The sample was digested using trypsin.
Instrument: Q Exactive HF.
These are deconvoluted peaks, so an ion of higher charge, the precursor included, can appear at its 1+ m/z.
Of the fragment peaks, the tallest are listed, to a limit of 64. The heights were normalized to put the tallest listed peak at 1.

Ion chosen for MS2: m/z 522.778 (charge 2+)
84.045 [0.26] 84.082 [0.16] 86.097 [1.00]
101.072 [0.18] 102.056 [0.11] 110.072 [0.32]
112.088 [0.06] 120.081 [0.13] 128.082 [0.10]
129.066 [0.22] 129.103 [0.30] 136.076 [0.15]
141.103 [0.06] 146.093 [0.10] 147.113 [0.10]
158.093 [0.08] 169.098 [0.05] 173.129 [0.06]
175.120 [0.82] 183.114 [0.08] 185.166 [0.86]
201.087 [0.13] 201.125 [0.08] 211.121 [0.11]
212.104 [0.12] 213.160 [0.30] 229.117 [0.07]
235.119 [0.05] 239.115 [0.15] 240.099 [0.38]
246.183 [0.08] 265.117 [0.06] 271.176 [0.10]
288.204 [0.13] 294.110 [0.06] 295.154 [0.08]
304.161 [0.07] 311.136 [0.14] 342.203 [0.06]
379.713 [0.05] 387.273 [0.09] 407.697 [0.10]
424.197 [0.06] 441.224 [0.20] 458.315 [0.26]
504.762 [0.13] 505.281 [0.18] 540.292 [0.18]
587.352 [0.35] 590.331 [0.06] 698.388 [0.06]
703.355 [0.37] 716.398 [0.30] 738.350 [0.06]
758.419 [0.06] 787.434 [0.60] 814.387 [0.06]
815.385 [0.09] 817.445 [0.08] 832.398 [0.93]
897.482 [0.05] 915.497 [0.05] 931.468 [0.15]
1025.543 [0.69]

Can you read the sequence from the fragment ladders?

Precursor record: m/z 522.778 | charge 2+ | neutral mass 1043.541 Da.

Beginning at water plus a proton (19.018), read the y ions from the C-terminus:
y1 175.120: +156.102 = R
y2 304.161: +129.041 = E
y3 441.224: +137.063 = H
y4 540.292: +99.068 = V
y5 703.355: +163.063 = Y
y6 832.398: +129.043 = E
y7 931.468: +99.070 = V
Last y ion to whole peptide (MH+): 113.08 = L/I

Start at 1.007 (a proton) and follow the b series from the N-terminus:
b2 213.160: +212.153 = maybe L/I + V; order not shown
b3 342.203: +129.043 = E

The match is LVEYVHER (calculated mass 1043.540 Da). The steps do not tell L from I, so the letters chosen there are not shown by the ladders.

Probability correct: 0.99
Peak identities:
mz,ion
84.05,imm. E-H2O
86.10,imm. L/I
102.06,imm. E
110.07,imm. H
112.09,imm. R-NH3
136.08,imm. Y
158.09,y1-NH3
175.12,y1
185.17,a2
201.13,int. VE-CO
213.16,b2
229.12,int. VE
304.16,y2
342.20,b3
407.70,y6-H2O++
424.20,y3-NH3
441.22,y3
540.29,y4
703.36,y5
814.39,y6-H2O
832.40,y6
931.47,y7